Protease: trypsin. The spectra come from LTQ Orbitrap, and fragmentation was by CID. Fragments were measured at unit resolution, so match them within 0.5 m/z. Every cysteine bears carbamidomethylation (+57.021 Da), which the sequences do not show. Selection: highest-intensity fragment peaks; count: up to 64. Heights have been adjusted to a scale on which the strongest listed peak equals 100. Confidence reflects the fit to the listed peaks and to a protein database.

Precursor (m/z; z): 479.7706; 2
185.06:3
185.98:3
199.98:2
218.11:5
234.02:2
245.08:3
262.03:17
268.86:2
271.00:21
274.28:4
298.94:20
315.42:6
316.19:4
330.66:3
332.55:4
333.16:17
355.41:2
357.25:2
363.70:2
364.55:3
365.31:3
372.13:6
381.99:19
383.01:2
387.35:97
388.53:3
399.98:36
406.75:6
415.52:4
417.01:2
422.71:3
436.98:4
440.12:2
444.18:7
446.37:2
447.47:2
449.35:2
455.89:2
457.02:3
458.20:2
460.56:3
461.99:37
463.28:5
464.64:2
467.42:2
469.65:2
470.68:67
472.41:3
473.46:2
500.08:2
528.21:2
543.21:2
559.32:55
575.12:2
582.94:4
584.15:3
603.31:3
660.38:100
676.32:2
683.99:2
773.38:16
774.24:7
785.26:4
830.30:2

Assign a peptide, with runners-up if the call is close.
AGGITPSTVR
Confidence: near certain

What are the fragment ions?
185.98 b3
271.00 a4 or y5-H2O^2
274.28 y2
298.94 b4
381.99 b5-H2O
383.01 b5-H2O+i
387.35 y7^2
399.98 b5
461.99 y4
470.68 p-H2O^2
559.32 y5
660.38 y6
773.38 y7
774.24 y7+i